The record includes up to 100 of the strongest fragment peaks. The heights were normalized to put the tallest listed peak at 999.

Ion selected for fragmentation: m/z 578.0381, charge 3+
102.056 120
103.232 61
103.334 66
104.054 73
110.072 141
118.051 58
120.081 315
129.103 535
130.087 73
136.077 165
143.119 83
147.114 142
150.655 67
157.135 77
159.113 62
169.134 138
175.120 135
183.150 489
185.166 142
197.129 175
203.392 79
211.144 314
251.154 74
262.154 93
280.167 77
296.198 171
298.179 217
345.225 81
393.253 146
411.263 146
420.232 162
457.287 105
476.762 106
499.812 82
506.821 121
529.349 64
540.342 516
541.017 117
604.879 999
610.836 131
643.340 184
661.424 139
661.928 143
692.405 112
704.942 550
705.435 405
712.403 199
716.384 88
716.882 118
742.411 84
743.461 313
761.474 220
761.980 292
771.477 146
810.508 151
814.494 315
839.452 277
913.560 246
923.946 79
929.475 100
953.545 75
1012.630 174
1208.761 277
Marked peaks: 604.879 (y12^2), 704.942 (y14^2), 540.342 (y16^3), 183.150 (a2), 814.494 (y8), 211.144 (b2), 743.461 (y7), 761.980 (y15^2 iso1), 1208.761 (y12), 913.560 (y9), 761.474 (y15^2), 298.179 (internal PLS), 197.129 (internal PV), 1012.630 (y10), 296.198 (internal PVV), 393.253 (b4-H2O), 411.263 (b4), 661.928 (y13^2 iso1), 661.424 (y13^2), 169.134 (internal PV-CO), 175.120 (y1), 506.821 (y10^2), 457.287 (y9^2), 345.225 (y3), 280.167 (internal PLS-H2O)
Shortlist:
- LPLSLPVVVAGNKVVAR (0.99)
PTMs: none
Formula: C80H142N22O20
Theoretical neutral mass: 1731.0771 Da
Mass error: +8.9 ppm
Intensity explained: 56%
Backbone bonds with an ion: 11 of 16
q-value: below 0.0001
Protein match: Protein MutL (DEACI_0130, A0A8S0WKN9)
Protein positions: 148-164
Species: Acididesulfobacillus acetoxydans
Observed mass: 1731.092 Da
Order not shown by the fragments: P6-V7, G11-V14, V15-A16

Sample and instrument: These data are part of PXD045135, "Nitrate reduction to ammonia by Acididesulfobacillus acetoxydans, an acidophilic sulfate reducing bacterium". In terms of species, the sample is from Acididesulfobacillus acetoxydans. Digestion of the proteins employed trypsin. MS2 spectra: HCD, acquired on Orbitrap Exploris 480.